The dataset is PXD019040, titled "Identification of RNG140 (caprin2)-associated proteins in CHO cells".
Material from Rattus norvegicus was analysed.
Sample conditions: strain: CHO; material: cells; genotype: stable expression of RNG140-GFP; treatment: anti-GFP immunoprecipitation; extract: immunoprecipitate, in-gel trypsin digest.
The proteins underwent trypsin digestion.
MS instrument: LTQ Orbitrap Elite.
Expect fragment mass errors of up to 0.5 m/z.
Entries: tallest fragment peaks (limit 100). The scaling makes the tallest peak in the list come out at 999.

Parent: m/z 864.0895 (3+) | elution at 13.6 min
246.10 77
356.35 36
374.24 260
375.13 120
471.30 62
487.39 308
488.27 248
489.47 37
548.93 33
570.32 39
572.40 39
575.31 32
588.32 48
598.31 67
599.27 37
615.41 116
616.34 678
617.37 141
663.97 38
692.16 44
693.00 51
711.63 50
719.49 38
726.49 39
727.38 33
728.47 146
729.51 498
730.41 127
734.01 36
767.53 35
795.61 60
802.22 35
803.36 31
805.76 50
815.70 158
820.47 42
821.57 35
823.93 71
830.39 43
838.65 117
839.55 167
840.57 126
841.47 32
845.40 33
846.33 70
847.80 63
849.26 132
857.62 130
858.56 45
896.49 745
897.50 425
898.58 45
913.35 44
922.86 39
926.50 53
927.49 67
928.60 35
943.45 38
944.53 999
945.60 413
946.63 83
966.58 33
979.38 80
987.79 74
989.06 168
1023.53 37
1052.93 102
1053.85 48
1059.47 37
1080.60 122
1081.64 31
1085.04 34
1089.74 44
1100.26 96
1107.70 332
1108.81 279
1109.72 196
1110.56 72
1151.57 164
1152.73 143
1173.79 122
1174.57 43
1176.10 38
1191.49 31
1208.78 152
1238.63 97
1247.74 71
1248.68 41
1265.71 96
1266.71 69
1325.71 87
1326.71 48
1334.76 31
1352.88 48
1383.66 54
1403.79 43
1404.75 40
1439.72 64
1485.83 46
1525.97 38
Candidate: GFDSYRGLPSASSGTYSQLQ(deam)LQAR [tentative, 60%]; alternatively GFDSYRGLPSASSGTYSQLQLQ(deam)AR [speculative, 35%]
Localization is not certain.
Protein: Caprin family member 2 (Caprin2, A0ABK0M449); Protein positions: 876-899; Precursor neutral mass: 2589.247 Da
Explained peaks for the first candidate:
y3 +QAR 374.24
y4 +L 487.39
y5 +Q(deam) 616.34
y6 +L 729.51
y7 +Q 857.62
y8 +S 944.53
y9 +Y 1107.70
y11 +GT 1265.71
y12 +S 1352.88
y13 +S 1439.72
b5 570.32
b6 +R 726.49
b8 +GL 896.49
b10 +PS 1080.60
b11 +A 1151.57
b12 +S 1238.63
b13 +S 1325.71
b16^2+ +GTY 823.93
b20^2+ 1052.93
y11-H2O 1247.74
y12-H2O 1334.76
b21-H2O^2+ 1100.26
y10 or b23^2+ 1208.78
y5 isotope 617.37
y6 isotope 730.41
y7 isotope 858.56
b8 isotope 897.50
y8 isotope 945.60
b10 isotope 1081.64
y9 isotope 1108.81
b11 isotope 1152.73
y11 isotope 1266.71
b13 isotope 1326.71